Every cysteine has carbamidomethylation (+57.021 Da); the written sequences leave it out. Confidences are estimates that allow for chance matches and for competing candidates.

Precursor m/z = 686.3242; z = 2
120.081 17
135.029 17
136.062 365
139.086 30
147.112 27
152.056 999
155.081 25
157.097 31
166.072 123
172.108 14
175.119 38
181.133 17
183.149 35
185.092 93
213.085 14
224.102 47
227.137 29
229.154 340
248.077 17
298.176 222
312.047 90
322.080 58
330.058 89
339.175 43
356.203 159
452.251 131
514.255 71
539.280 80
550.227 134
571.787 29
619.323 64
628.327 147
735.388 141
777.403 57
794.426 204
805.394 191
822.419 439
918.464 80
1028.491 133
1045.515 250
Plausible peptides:
* QARPGPQSPGS[Phospho]PL 99%
Mods: phosphorylation on S11
Calculated monoisotopic mass: 1370.6344 Da
Matched intensity: 52%
Bond coverage: 4 of 12
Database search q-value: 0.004
Neutral mass: 1370.634 Da
Termini: one end was not made by the enzyme
Order not fixed by the main ion series: Q1-R3, P4-Q7, P9-S11, P12-L13
Annotated peaks: 822.419 (b8) | 229.154 (y2) | 1045.515 (b11-98) | 298.176 (y3-98) | 794.426 (a8) | 805.394 (b8-17) | 356.203 (b3) | 735.388 (b7) | 550.227 (y5) | 452.251 (y5-98) | 185.092 (internal-SP) | 918.464 (y10-98) | 539.280 (y6-98) | 322.080 (internal-PGS[Phospho]) | 339.175 (b3-17) | 157.097 (internal-SP-28) | 571.787 (b12-98^2) | 155.081 (internal-PG) | 172.108 (a2)

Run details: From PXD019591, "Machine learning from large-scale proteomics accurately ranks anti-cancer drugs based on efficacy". The sample was obtained from Homo sapiens. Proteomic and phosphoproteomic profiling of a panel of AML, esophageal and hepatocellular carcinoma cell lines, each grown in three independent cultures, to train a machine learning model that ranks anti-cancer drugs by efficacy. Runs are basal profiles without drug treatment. The sample: material: cancer cell line. Protein digestion was performed with trypsin. MS/MS acquired on Q Exactive Plus.